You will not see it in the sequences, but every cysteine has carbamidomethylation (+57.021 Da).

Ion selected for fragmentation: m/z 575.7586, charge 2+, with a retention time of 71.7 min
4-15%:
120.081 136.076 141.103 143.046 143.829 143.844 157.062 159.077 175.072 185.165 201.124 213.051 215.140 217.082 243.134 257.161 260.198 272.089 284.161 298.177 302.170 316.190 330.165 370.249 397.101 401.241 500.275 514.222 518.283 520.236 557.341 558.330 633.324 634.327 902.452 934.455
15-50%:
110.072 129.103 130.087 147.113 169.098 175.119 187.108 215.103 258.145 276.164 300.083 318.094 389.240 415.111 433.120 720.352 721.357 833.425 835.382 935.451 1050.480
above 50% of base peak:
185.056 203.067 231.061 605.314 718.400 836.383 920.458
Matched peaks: 231.061 (b2); 203.067 (a2); 605.314 (y5); 920.458 (y8); 718.400 (y6); 833.425 (y7); 147.113 (y1); 389.240 (y3); 433.120 (b4); 258.145 (y2-18); 318.094 (b3); 129.103 (y1-18); 415.111 (b4-18); 300.083 (b3-18); 130.087 (y1-17); 518.283 (y4); 330.165 (internal LSE); 902.452 (y8-18); 217.082 (internal SE); 243.134 (internal EL); 500.275 (y4-18); 215.140 (internal EL-28); 201.124 (internal LS); 213.051 (b2-18)
Likeliest peptide: DDSDLSELEK (very strong, 99%)
Modifications: none; Formula: C46H75N11O23; Calculated mass: 1149.5037 Da; Bond coverage: 7 of 9; From protein: Sister chromatid cohesion protein PDS5 homolog B (PDS5B, Q5F3U9); Organism: Gallus gallus; Measured neutral mass: 1149.503 Da; Residues whose order the peaks leave open: L8-E9

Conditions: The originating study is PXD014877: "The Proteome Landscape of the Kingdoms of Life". Digestion: trypsin. The peptide ions were fragmented by HCD; the mass spectrometer was Q Exactive.